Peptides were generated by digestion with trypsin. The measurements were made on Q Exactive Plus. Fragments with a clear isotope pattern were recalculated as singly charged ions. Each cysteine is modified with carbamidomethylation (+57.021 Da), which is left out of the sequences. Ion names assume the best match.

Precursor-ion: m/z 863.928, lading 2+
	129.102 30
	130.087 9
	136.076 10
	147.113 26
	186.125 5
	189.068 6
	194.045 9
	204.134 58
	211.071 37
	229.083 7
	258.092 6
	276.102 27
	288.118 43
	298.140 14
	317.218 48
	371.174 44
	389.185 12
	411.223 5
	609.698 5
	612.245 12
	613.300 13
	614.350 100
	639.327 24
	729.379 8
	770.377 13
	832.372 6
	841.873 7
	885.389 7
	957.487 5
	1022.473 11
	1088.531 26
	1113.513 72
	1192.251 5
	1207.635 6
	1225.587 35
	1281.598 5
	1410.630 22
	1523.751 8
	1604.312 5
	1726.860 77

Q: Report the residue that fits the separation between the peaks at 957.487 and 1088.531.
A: The distance between the peaks is 131.044, which fits the residue mass of methionine (M), 131.040.

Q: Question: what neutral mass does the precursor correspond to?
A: Multiplying (m/z − 1.00728) by 2 gives a neutral mass of 1725.841 Da.

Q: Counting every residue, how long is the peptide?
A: Peptide length = 16 residues.

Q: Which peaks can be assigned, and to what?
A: 147.113 [y1] | 204.134 [y2] | 317.218 [y3] | 614.350 [y6] | 729.379 [y7] | 957.487 [y9] | 1088.531 [y10] | 1225.587 [y11] | 613.300 [y11 2+] | 189.068 [b2] | 276.102 [b3] | 389.185 [b4] | 639.327 [b6] | 770.377 [b7] | 885.389 [b8] | 1113.513 [b10] | 1281.598 [b12] | 1410.630 [b13] | 129.102 [y1-H2O] | 130.087 [y1-NH3] | 186.125 [y2-H2O] | 258.092 [b3-H2O] | 371.174 [b4-H2O] | 1726.860 [precursor] | 298.140 [internal-PAE] | 411.223 [internal-PAEI]

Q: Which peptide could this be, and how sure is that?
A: GMSIIHMDIDPAEIGK 99%

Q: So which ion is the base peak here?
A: m/z 614.350 is assigned as y6, that is, the last 6 residues (PAEIGK), charge 1+.

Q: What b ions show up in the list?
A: b2, b3, b4, b6, b7, b8, b10, b12 and b13.

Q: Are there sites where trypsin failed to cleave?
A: No.

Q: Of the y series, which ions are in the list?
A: y1, y2, y3, y6, y7, y9, y10 and y11.